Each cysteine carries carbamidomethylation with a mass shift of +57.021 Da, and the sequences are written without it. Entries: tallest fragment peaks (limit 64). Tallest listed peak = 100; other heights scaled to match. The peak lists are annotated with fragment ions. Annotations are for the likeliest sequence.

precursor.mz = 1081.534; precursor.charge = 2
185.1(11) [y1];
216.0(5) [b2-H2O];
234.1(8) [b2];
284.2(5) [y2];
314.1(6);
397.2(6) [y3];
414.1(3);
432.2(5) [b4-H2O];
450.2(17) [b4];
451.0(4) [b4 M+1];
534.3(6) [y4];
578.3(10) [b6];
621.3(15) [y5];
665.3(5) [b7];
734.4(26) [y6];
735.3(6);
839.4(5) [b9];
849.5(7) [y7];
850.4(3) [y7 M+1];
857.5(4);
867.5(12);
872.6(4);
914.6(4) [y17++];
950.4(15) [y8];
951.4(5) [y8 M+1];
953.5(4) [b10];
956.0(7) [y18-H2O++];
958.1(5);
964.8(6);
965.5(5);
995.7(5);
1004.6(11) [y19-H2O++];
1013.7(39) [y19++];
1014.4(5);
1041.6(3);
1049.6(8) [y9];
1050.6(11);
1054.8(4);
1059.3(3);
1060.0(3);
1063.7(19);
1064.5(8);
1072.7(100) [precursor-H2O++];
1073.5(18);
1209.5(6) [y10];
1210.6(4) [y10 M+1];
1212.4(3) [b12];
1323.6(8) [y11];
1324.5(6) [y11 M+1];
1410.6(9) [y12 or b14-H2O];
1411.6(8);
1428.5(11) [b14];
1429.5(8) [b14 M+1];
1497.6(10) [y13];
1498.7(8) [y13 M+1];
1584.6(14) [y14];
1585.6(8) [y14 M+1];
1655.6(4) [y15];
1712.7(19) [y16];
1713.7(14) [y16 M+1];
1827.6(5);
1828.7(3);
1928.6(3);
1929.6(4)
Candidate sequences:
#1 K(+8)PTDGASSSNCVTDISHLVR(+10): near certain, 99%
Modifications: a heavy SILAC label on K1 and a heavy SILAC label on R20 | Calculated mass: 2161.0552 Da | Share of listed intensity explained: 75% | Bond coverage: 18 of 19 | From protein: Nuclear autoantigenic sperm protein (NASP, P49321) | Protein positions: 698-717 | Taxon: Homo sapiens | Neutral mass: 2161.053 Da

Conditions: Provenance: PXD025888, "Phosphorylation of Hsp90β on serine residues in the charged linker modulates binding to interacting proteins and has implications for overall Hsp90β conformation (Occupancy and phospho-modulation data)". Sample species: Homo sapiens. The spectra were recorded on Orbitrap Fusion. Fragment m/z values are accurate only to about 0.5.